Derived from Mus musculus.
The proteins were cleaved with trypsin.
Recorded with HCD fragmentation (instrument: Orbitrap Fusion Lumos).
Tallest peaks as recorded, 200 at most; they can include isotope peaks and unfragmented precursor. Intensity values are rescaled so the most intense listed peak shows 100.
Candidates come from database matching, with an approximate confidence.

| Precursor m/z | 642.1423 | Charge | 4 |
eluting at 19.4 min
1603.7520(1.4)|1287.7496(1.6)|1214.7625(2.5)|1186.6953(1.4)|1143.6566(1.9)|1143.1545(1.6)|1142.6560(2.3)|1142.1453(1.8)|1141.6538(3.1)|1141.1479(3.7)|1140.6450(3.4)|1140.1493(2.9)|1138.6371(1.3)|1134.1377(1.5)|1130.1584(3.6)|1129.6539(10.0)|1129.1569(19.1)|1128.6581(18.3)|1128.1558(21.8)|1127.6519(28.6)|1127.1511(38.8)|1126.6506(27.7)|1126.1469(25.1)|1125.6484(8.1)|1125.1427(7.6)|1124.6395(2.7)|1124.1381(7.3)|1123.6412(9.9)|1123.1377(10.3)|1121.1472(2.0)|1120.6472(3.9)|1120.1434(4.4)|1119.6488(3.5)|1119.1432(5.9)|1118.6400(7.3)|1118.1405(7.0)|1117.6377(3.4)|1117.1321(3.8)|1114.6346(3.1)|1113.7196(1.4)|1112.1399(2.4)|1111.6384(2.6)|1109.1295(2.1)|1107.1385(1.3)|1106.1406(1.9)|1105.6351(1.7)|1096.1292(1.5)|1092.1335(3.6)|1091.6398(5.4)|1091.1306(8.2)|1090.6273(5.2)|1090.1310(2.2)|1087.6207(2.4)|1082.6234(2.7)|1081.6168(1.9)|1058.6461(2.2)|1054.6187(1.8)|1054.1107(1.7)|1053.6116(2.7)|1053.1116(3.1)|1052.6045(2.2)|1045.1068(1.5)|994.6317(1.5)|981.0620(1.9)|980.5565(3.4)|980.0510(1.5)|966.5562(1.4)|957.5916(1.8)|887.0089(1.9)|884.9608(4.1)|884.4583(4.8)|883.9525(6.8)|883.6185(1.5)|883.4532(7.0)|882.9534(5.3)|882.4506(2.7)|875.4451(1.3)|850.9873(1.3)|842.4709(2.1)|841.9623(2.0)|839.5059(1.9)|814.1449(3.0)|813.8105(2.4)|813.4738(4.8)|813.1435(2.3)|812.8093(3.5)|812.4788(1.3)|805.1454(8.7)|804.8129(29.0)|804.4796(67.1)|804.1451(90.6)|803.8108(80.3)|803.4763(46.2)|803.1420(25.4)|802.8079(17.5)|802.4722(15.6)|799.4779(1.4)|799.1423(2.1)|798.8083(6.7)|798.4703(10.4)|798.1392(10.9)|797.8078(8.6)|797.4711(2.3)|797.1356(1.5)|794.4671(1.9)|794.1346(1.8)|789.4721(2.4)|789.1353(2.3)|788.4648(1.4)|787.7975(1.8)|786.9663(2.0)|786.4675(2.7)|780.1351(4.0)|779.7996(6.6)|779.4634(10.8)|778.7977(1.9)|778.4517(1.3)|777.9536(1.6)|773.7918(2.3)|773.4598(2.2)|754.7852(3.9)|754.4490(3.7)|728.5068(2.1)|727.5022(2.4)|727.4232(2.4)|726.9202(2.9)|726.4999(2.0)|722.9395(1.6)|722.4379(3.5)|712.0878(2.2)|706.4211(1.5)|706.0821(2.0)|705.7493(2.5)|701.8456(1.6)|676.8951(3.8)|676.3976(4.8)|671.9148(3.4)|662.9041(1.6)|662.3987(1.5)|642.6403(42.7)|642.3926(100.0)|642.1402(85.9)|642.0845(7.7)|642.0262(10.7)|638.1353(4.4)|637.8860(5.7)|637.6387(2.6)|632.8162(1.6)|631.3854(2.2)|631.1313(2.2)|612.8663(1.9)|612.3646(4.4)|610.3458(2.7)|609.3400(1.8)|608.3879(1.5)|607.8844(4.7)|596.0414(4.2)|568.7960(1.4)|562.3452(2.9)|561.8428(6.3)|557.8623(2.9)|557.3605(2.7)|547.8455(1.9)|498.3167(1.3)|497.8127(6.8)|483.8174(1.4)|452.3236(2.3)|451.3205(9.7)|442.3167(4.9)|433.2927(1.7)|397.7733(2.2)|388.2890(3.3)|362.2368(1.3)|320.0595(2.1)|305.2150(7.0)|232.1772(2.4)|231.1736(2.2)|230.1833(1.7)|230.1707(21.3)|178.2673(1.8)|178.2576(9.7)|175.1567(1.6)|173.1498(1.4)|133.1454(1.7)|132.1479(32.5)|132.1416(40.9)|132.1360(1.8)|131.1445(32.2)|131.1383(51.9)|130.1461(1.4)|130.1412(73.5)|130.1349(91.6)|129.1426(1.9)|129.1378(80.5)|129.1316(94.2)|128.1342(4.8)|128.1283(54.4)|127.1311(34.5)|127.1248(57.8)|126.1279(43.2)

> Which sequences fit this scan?
(tmtpro)-GK(tmtpro)AEQTQTTEK(tmtpro)K(tmtpro)
ID confidence: 99%

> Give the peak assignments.
reporter ion = 126.13; reporter ion = 127.12; reporter ion = 127.13; reporter ion = 128.13; reporter ion = 128.13; reporter ion = 129.13; reporter ion = 129.14; reporter ion = 129.14; reporter ion = 130.13; reporter ion = 130.14; reporter ion = 130.15; reporter ion = 131.14; reporter ion = 131.14; reporter ion = 132.14; reporter ion = 132.14; reporter ion = 132.15; reporter ion = 133.15; whole tag = 305.22; b1 = 362.24; b2^2 = 397.77; b3^2 = 433.29; y2^2 = 442.32; y1 = 451.32; y1 13C = 452.32; b4^2 = 497.81; b4^2 13C = 498.32; y4^2 = 557.36; y4^2 13C = 557.86; b5^2 = 561.84; b5^2 13C = 562.35; y5^2 = 607.88; y5^2 13C = 608.39; b6^2 = 612.36; b6^2 13C = 612.87; prec-18^4 = 637.64; prec-17^4 = 637.89; prec-17^4 13C = 638.14; prec^4 = 642.14; prec^4 13C = 642.39; prec^4 13C2 = 642.64; y6-18^2 = 662.90; y6^2 = 671.91; b7^2 = 676.40; b7^2 13C = 676.90; b11^3 = 705.75; b11^3 13C = 706.08; b11^3 13C2 = 706.42; y7^2 = 722.44; y7^2 13C = 722.94; b8^2 = 726.92; b8^2 13C = 727.42; y8-17^2 = 777.95; y8-17^2 13C = 778.45; y8^2 = 786.47; y8^2 13C = 786.97; b10^2 = 841.96; b10^2 13C = 842.47; y9^2 = 850.99; y2 = 883.62; y4 = 1113.72; y5 = 1214.76

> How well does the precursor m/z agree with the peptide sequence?
+4.7 ppm, based on a calculated m/z of 642.1393.

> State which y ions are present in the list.
y1, y2, y4, y5, y6, y7, y8 and y9.

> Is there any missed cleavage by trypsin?
Yes, 2: after K2 and K11.